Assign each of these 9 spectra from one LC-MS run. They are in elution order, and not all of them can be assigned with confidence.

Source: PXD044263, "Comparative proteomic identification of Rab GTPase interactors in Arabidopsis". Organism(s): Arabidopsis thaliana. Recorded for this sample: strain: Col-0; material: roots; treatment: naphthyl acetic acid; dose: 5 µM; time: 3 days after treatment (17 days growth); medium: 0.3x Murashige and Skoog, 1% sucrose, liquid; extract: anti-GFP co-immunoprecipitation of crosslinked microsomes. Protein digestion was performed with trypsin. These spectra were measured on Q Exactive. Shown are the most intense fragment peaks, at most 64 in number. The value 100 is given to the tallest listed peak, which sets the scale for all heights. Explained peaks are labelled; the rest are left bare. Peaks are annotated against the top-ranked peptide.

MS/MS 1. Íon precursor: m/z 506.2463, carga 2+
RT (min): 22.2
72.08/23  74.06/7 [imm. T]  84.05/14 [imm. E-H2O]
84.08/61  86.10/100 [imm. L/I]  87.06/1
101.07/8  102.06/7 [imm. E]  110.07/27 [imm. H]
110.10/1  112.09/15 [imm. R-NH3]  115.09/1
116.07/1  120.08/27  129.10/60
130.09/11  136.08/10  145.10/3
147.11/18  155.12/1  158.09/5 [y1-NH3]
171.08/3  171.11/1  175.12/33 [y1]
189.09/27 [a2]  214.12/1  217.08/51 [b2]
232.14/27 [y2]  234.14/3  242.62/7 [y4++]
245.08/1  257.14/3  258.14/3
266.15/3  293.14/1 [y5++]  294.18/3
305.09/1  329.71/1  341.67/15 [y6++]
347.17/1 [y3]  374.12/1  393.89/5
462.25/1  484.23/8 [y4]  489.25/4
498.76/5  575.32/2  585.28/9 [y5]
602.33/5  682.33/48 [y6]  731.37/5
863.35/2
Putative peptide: SEIPTHN(deam)GR
Reliability: 99%
Observed mass: 1010.478 Da
Order taken from the database: S1-E2

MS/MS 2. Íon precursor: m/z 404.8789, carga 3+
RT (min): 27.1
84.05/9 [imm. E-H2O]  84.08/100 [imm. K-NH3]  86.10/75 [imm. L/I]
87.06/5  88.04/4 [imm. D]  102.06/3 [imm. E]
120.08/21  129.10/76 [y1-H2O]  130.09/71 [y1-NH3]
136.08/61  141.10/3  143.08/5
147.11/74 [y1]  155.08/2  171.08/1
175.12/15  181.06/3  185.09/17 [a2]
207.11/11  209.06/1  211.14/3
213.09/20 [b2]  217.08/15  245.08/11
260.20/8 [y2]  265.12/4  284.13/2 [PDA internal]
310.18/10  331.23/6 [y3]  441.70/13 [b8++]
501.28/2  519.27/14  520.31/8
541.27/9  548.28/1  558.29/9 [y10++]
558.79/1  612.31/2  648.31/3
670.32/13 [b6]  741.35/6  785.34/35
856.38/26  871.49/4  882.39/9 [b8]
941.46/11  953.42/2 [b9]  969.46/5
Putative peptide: PDEATRPDALK
Reliability: 99%
Observed mass: 1211.615 Da
Order taken from the database: E3-R6, P7-D8

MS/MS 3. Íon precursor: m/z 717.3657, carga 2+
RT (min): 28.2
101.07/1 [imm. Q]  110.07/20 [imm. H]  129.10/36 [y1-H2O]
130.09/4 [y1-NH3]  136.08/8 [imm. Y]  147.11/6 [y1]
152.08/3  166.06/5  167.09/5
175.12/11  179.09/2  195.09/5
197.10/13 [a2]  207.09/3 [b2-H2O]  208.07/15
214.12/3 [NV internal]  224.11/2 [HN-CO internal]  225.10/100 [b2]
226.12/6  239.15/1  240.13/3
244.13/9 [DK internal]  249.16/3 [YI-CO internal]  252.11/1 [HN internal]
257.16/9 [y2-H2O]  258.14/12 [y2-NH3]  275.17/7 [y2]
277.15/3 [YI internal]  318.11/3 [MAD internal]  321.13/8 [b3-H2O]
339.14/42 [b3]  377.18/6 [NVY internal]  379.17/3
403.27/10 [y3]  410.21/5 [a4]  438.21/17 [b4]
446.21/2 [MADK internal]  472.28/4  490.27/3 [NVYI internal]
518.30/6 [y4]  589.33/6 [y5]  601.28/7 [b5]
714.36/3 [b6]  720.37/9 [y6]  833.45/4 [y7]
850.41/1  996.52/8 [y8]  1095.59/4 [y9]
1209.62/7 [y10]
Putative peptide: SHNVYIMADKQK
Reliability: 99%
Observed mass: 1432.717 Da
Order taken from the database: S1-H2

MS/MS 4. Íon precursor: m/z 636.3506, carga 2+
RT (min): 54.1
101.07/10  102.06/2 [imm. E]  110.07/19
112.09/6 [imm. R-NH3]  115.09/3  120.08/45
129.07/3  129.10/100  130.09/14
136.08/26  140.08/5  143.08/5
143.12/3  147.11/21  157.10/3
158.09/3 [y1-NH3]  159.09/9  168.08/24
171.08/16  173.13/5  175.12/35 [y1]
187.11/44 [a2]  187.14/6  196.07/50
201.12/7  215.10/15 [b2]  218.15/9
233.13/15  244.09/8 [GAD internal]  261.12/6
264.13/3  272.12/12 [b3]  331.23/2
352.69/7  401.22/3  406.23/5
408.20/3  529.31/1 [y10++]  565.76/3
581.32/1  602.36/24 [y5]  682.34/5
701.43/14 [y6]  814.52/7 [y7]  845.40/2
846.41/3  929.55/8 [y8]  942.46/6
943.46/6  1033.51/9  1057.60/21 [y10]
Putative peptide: DVGADLVGKIER
Reliability: 99%
Observed mass: 1270.687 Da
Order taken from the database: D1-V2, G8-E11

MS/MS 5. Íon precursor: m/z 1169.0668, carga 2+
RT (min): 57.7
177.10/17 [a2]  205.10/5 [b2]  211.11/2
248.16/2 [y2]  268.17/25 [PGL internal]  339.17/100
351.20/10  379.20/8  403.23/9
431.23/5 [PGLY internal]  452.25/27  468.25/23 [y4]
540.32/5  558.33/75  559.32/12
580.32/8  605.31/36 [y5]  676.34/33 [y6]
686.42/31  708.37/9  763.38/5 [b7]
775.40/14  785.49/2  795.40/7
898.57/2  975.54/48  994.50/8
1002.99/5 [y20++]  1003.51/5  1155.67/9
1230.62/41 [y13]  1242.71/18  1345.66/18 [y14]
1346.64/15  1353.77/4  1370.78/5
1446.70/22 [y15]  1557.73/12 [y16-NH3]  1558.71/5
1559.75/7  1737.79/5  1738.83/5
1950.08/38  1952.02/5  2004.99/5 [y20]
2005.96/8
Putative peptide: GFQPGLYQTN(deam)GGGANVVAHGYTK
Reliability: 98%
Observed mass: 2336.119 Da
Order taken from the database: G1-F2, P4-Y7, G11-V17, G20-Y21, T22-K23

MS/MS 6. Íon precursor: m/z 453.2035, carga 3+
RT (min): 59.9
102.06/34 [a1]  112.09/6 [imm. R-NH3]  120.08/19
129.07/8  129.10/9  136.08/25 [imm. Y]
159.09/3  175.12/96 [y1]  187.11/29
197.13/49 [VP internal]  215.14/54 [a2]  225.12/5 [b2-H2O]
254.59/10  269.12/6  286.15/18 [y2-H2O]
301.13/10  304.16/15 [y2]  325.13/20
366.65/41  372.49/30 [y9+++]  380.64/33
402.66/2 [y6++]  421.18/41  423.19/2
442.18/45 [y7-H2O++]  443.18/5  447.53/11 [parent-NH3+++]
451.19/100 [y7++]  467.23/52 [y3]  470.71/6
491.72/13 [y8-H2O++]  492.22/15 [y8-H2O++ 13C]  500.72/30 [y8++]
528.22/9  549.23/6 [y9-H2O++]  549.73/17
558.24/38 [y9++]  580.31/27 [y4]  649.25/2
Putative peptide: EIDVPGEIYER plus a calcium ion in place of two protons (+37.947 Da), site not determined
Reliability: 75%
Other possibilities: ELDVPGEIYER with a calcium ion in place of two protons (+37.947 Da); the site is not settled - 15%
Leucine and isoleucine cannot be told apart here.
Observed mass: 1356.589 Da

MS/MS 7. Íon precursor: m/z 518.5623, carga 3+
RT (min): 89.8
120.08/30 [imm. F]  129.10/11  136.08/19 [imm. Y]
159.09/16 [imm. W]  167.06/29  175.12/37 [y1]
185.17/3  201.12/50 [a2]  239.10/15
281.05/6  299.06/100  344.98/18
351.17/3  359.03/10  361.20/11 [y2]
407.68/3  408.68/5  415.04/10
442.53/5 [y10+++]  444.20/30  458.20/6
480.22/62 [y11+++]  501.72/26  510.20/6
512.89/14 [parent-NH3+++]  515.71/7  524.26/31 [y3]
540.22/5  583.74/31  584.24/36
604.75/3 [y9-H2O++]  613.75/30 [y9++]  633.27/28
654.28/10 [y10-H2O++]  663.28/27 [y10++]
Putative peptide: DLVFAPYGEYWR plus a calcium ion in place of two protons (+37.947 Da), site not determined
Reliability: 90%
Observed mass: 1552.665 Da

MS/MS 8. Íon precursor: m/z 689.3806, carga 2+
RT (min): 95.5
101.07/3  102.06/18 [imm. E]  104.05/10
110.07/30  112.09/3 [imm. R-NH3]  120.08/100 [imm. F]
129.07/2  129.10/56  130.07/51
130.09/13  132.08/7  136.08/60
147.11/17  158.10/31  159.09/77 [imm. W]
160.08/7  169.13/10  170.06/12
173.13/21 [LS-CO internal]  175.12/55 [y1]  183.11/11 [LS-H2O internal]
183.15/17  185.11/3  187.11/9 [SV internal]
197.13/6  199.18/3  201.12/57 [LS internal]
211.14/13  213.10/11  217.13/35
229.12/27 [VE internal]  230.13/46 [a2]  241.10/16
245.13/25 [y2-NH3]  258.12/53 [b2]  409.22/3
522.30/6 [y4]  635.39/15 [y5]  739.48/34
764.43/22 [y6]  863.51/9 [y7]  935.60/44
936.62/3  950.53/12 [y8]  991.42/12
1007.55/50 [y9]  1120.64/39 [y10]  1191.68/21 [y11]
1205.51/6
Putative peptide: WALGSVEIFLSR
Reliability: 75%
Other possibilities: WALGSVEILFSR - 15%
More than one sequence is compatible with the scan.
Observed mass: 1376.747 Da

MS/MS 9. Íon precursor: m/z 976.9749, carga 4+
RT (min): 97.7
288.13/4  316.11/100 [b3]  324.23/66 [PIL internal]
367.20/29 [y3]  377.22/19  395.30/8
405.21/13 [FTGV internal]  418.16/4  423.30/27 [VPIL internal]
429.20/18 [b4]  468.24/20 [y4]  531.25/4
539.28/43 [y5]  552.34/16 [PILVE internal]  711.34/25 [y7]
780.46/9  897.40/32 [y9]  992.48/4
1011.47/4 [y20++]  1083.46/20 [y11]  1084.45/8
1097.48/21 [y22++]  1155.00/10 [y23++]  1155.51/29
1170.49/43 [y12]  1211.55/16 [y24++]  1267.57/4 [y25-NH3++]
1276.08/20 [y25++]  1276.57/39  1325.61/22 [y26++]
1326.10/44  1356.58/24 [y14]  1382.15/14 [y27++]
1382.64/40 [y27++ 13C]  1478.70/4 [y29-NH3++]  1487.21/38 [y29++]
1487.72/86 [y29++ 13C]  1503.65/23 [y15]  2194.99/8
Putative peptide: GEELFTGVVPILVELDGDVN(-nh3)GHKFSVSGEGEGDATYGK
Reliability: 70%
Observed mass: 3903.870 Da